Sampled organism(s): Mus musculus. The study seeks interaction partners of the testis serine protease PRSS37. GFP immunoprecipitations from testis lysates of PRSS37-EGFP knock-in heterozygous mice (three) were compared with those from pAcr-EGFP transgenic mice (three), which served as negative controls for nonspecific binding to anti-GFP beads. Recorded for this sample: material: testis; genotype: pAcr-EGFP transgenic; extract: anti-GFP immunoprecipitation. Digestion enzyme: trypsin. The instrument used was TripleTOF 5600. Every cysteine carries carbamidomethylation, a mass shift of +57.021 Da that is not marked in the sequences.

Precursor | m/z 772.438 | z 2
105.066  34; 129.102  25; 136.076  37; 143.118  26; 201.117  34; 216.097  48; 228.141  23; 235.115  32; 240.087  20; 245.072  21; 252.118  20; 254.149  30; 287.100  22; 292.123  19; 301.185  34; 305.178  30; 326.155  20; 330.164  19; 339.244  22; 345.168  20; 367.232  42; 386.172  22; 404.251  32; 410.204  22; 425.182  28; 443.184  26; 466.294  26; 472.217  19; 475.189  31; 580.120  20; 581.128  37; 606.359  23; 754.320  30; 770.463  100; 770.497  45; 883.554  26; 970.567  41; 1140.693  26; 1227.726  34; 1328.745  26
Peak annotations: y3 at 305.178, y4 at 404.251, y8 at 770.463, y9 at 883.554, y12 at 1140.693, y13 at 1227.726, b2 at 216.097, y1-18 at 129.102, b4-18 at 386.172, b5-18 at 443.184, int PGV at 254.149, int LPGV at 367.232
Top hit: SQTSGISLPGVLVGTK
Posterior probability: 90%
Modifications: none; Chemical formula: C67H118N18O23; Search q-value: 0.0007; Observed mass: 1542.861 Da